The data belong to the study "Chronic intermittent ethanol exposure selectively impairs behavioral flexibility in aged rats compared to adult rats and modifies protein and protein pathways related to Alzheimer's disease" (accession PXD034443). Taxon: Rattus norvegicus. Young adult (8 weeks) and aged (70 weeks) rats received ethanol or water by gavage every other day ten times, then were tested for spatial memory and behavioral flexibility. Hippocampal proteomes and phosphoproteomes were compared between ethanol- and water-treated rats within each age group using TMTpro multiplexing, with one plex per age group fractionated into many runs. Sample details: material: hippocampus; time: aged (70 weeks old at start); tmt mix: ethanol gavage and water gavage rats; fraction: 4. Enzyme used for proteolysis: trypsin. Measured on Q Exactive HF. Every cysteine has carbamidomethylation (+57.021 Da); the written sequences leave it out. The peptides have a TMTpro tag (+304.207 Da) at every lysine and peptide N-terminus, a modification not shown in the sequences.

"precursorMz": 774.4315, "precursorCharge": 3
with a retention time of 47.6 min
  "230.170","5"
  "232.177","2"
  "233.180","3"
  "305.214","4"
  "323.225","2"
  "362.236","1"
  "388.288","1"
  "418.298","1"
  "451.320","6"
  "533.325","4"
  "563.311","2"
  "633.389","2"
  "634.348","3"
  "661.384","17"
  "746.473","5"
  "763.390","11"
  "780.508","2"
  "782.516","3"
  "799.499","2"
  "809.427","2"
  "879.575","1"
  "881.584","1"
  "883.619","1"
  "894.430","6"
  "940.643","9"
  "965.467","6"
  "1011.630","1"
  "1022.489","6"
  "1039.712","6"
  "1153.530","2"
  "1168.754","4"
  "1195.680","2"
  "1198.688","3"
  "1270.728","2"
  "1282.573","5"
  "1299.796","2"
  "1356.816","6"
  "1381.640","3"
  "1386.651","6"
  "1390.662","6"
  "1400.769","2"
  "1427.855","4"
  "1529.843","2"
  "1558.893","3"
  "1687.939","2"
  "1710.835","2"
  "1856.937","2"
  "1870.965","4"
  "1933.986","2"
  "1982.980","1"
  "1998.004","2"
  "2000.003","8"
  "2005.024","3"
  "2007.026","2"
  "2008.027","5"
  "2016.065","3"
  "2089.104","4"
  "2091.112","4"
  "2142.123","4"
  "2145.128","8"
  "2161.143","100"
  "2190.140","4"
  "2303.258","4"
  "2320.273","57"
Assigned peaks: 451.320 y1 +K, 883.619 y2 +K, 940.643 y3 +G, 1039.712 y4 +V, 1168.754 y5 +E, 1299.796 y6 +M, 1356.816 y7 +G, 1427.855 y8 +A, 1558.893 y9 +M, 1687.939 y10 +E, 362.236 b1 +G, 563.311 b3 +SN, 634.348 b4 +A, 763.390 b5 +E, 894.430 b6 +M, 965.467 b7 +A, 1022.489 b8 +G, 1153.530 b9 +M, 1282.573 b10 +E, 1381.640 b11 +V, 1870.965 b13 +GK, 305.214 intact tag
Interpretation: GSNAEMAGMEVGKK
Certainty: 99%
PTMs: only the fixed ones
Theoretical neutral mass: 2320.2701 Da
Precursor error: +1.1 ppm
Intensity explained: 25%
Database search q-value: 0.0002
Observed mass: 2320.273 Da
Stretches of unproven order: S2-N3